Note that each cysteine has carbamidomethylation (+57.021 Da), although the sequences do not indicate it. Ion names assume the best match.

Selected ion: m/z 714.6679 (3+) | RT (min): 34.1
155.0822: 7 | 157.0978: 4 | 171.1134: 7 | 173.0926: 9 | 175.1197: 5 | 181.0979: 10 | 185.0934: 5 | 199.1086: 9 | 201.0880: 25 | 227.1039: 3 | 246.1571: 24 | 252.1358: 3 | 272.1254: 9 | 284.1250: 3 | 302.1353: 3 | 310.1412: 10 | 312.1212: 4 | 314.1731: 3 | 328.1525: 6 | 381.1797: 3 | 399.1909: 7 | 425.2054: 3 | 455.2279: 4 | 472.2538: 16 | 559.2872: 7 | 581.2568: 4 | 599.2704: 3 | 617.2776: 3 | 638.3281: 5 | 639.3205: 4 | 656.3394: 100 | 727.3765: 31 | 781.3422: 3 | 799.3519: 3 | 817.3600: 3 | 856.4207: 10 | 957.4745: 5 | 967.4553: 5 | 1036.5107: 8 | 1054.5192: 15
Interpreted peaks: {"175.1197": "y1", "246.1571": "y2", "472.2538": "y4", "559.2872": "y5", "656.3394": "y6", "727.3765": "y7", "856.4207": "y8", "957.4745": "y9", "1054.5192": "y10", "201.0880": "b2", "272.1254": "b3", "817.3600": "b8", "455.2279": "y4-NH3", "638.3281": "y6-H2O", "1036.5107": "y10-H2O", "799.3519": "b8-H2O", "173.0926": "a2", "157.0978": "int. PS-CO", "171.1134": "int. PT-CO", "181.0979": "int. PT-H2O", "185.0934": "int. PS", "199.1086": "int. PT", "227.1039": "int. PE", "284.1250": "int. TEA-H2O", "302.1353": "int. TEA", "310.1412": "int. PTE-H2O", "314.1731": "int. ELA", "328.1525": "int. PTE", "399.1909": "int. EAPT"}
Peptide call: AEASSEELAEAPTEAPSPEAR
Estimated confidence: 99%
PTMs: none | Formula: C88H140N24O38 | Calculated mass: 2140.9760 Da | Precursor mass error: +2.7 ppm | Matched intensity: 89% | Measured neutral mass: 2140.982 Da

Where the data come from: Derived from Homo sapiens. Fragmented using HCD.